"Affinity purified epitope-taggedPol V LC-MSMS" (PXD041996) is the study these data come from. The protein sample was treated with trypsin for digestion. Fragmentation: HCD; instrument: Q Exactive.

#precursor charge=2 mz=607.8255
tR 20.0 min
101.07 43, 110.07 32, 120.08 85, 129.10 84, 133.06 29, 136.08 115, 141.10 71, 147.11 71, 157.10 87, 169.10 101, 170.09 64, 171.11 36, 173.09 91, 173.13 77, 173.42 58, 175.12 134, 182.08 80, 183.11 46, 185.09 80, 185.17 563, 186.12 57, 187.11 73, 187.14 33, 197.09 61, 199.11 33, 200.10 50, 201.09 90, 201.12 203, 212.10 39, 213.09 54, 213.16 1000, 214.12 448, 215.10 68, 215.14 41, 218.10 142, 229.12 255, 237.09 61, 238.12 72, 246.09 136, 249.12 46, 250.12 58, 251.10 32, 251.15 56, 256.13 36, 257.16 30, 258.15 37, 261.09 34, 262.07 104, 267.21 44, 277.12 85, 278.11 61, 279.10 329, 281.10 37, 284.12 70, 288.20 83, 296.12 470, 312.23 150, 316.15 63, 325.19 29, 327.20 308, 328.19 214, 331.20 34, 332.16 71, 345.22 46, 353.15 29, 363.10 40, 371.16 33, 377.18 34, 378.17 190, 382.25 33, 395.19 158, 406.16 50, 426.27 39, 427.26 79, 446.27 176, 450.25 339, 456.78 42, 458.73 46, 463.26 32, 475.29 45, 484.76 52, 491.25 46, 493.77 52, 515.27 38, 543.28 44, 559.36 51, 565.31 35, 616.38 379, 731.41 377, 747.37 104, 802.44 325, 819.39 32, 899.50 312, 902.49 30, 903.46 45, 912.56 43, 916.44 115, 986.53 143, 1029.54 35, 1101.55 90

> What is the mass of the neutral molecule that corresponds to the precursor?
In daltons, 1213.636, from (m/z − 1.00728) × 2.

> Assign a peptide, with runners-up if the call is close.
IDSPADGITAVR
Match confidence: 0.99

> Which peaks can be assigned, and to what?
616.38 [y6], 731.41 [y7], 450.25 [y9^2], 802.44 [y8], 899.50 [y9], 229.12 [b2], 201.12 [a2], 446.27 [y4], 395.19 [b4-H2O], 986.53 [y10], 175.12 [y1], 1101.55 [y11], 238.12 [internal SPA-H2O], 284.12 [internal PAD], 316.15 [b3], 484.76 [y10-H2O^2], 493.77 [y10^2], 559.36 [y5], 345.22 [y3], 256.13 [internal SPA], 371.16 [internal DSPA], 257.16 [y2-NH3]

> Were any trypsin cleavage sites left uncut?
Zero.